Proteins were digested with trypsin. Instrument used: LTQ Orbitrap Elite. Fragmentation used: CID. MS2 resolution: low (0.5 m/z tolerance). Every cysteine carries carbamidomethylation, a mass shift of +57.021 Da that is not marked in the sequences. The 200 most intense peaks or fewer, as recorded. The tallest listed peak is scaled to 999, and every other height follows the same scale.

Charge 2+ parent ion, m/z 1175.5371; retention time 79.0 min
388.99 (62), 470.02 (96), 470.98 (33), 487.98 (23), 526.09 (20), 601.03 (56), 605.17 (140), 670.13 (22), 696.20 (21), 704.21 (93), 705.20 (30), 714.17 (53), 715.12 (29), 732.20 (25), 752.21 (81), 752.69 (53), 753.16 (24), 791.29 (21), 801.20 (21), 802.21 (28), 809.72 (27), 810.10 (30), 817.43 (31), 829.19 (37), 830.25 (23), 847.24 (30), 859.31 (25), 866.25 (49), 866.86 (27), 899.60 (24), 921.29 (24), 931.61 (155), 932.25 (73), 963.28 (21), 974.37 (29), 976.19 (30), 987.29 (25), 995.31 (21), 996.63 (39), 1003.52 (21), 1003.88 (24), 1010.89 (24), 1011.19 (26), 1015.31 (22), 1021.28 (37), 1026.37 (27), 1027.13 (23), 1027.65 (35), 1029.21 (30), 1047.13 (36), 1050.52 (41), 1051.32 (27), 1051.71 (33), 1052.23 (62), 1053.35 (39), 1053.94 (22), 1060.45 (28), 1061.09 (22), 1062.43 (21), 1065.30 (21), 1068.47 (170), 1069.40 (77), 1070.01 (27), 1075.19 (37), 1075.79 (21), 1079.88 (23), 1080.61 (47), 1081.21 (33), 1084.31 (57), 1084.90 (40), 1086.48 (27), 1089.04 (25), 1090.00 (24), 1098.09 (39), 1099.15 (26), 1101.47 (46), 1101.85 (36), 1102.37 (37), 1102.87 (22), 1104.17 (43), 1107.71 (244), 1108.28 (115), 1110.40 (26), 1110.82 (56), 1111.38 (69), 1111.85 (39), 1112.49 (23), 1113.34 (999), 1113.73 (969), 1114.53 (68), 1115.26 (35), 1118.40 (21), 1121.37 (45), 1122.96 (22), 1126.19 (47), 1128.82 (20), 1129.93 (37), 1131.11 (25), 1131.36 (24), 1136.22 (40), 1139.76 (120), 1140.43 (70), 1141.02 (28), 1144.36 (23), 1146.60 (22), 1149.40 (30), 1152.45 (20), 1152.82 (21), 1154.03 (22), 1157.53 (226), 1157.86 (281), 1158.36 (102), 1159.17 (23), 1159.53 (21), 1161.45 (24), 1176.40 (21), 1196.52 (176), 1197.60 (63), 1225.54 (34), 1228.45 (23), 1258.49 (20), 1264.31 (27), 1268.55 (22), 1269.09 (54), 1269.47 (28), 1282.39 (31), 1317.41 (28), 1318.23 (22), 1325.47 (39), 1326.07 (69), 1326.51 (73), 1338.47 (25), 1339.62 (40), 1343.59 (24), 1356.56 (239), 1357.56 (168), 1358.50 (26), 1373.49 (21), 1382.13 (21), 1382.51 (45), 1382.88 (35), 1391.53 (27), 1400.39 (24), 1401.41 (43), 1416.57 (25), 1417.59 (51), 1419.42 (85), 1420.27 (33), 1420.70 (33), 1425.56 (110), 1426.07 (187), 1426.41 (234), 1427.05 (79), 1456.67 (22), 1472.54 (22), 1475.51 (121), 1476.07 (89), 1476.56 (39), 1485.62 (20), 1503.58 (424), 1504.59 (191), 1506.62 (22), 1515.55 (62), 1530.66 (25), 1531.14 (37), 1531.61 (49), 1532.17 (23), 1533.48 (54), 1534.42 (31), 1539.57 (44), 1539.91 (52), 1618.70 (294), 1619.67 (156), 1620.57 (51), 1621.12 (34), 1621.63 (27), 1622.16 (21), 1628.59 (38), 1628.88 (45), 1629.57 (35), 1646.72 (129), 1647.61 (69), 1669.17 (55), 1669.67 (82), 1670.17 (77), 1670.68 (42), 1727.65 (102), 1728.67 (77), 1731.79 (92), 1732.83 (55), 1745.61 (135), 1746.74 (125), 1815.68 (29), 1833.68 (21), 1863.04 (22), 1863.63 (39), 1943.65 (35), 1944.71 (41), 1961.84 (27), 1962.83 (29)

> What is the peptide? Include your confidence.
ETQEMLDFCGAHNIVSEIEK
P(correct): 0.99
Alternatives: nothing close

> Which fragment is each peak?
b4-H2O (470.02) | y5 (605.17) | y6 or a6 (704.21) | b6-H2O (714.17) | b6 (732.20) | y13^2 (752.21) | y7 (817.43) | b7-H2O (829.19) | b7 (847.24) | y8 (931.61) | y9 (1068.47) | y9 13C (1069.40) | y10 (1139.76) | y11 (1196.52) | y11 13C (1197.60) | b11 (1282.39) | y12 (1356.56) | y12 13C (1357.56) | b12 (1419.42) | b12 13C (1420.27) | y13-H2O (1485.62) | y13 (1503.58) | y13 13C (1504.59) | b13-H2O (1515.55) | b13 (1533.48) | b13 13C (1534.42) | y14 (1618.70) | y14 13C (1619.67) | b14-H2O (1628.59) | b14 (1646.72) | b14 13C (1647.61) | b15-H2O (1727.65) | y15 (1731.79) | y15 13C (1732.83) | b15 (1745.61) | b15 13C (1746.74) | b16-NH3 (1815.68) | b17 (1961.84) | b17 13C (1962.83)

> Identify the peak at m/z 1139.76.
The identity of the m/z 1139.76 peak is y10: the last 10 residues (AHNIVSEIEK), charge 1+.

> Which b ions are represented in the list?
b6, b7, b11, b12, b13, b14, b15 and b17.